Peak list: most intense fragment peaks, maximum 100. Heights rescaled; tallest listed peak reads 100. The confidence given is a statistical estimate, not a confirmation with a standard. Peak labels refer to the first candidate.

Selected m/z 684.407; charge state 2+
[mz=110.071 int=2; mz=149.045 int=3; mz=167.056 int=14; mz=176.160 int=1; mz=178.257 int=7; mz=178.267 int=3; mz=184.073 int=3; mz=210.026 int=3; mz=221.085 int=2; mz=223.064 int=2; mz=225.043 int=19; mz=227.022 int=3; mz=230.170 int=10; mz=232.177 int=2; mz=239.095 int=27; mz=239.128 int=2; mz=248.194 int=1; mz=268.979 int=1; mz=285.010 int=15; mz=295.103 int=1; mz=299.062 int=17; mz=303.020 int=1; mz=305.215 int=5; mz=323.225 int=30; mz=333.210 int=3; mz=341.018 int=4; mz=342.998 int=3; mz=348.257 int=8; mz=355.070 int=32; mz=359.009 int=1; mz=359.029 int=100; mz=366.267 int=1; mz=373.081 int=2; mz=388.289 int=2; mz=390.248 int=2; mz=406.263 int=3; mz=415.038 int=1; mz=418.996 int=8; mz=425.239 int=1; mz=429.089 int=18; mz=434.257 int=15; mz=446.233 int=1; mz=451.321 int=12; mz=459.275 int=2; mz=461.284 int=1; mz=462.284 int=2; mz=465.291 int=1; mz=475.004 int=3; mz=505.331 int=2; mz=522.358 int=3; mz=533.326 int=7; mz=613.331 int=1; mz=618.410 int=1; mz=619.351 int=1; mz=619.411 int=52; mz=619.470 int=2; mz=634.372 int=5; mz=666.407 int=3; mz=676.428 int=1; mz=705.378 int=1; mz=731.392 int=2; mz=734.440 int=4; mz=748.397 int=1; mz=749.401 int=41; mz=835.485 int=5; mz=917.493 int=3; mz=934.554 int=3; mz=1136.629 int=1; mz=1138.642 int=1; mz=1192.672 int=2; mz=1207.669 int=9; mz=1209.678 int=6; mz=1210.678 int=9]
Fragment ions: 451.321 (y1+), 522.358 (y2+), 619.411 (y3+), 734.440 (y4+), 835.485 (y5+), 934.554 (y6+), 434.257 (b1+), 533.326 (b2+), 634.372 (b3+), 749.401 (b4+), 917.493 (b6+), 731.392 (b4-H2O+), 406.263 (a1+), 505.331 (a2+), 305.215 (whole tag)
Sequence: [TMTpro]-EVTDPAK[TMTpro] (confidence 0.99)
Mods: a TMTpro tag on the N-terminus and a TMTpro tag on K7
Calculated mass: 1366.7953 Da
Share of listed intensity explained: 28%
Bonds covered: 6 of 6
Observed mass: 1366.799 Da
Stretches of unproven order: none

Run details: Sample organism: Mus musculus. The sample: material: heart. Digestion was done with trypsin. MS/MS on Orbitrap Fusion Lumos, fragmentation by HCD.